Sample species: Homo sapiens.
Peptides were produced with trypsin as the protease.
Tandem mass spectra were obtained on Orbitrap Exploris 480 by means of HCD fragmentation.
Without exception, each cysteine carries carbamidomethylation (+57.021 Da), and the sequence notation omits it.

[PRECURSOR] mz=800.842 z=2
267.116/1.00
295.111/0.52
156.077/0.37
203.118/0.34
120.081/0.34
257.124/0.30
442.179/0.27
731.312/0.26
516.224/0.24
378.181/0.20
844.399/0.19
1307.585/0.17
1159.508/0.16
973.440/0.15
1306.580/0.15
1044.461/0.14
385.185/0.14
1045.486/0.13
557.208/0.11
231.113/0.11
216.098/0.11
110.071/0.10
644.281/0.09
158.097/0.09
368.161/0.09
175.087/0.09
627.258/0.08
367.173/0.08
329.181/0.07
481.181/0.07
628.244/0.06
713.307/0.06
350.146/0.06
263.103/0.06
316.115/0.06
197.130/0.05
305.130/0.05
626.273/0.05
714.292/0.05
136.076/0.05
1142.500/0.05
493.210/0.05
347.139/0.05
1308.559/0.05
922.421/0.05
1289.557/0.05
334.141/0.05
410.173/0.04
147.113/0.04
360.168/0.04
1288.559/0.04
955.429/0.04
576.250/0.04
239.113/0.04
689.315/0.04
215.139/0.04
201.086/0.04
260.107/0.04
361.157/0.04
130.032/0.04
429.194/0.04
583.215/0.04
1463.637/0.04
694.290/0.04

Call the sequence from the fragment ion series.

Taking the precursor at m/z 800.842 with its charge of 2+, we get a neutral mass of 1599.669 Da.

y series (read from the C-terminus; start 19.018, water plus a proton):
y1 156.077: +137.059 = H
y2 257.124: +101.047 = T
y3 385.185: +128.061 = Q
y4 516.224: +131.039 = M
y5 644.281: +128.057 = Q
y6 731.312: +87.031 = S
y7 844.399: +113.087 = L/I
y8 973.440: +129.041 = E
y ion 1159.508: +186.068 = a gap consistent with W, or A + D, or E + G
y ion 1306.580: +147.072 = F
Step from the last y ion to MH+: 294.10 = a gap consistent with F + M(+15.99), or M + Y

b series from the N-terminal end, starting value H+ (1.007):
b2 295.111: +294.104 = a gap consistent with F + M(+15.99), or M + Y
b3 442.179: +147.068 = F
b4 557.208: +115.029 = D
b5 628.244: +71.036 = A

Combined: <gap 294.104>FDAELSQMQTH. These steps give only the mass of each gap. Leu and Ile weigh the same, so both are written L.

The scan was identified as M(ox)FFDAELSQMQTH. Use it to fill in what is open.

The gap of 294.104 is M(ox)F, calculated 294.104.
Peptide mass: 1599.670 Da (calculated).

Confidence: almost certain, 99%
Labelled peaks:
mz,ion
267.116,a2
295.111,b2
156.077,y1
120.081,imm F
257.124,y2
442.179,b3
731.312,y6
516.224,y4
378.181,b3-CH4SO
844.399,y7
1307.585,y11 M+1
1159.508,y10
973.440,y8
1306.580,y11
385.185,y3
557.208,b4
231.113,b2-CH4SO
216.098,int SQ
110.071,imm H
644.281,y5
368.161,y3-NH3
627.258,y5-NH3
367.173,y3-H2O
329.181,int LSQ
628.244,b5
713.307,y6-H2O
263.103,int FD
316.115,int DAE
626.273,y5-H2O
714.292,y6-NH3
493.210,b4-CH4SO
347.139,int SQM
1289.557,y11-NH3
334.141,int FDA
410.173,int FFD
1288.559,y11-H2O
955.429,y8-H2O
239.113,y2-H2O
201.086,int AE
260.107,int QM
361.157,int MQT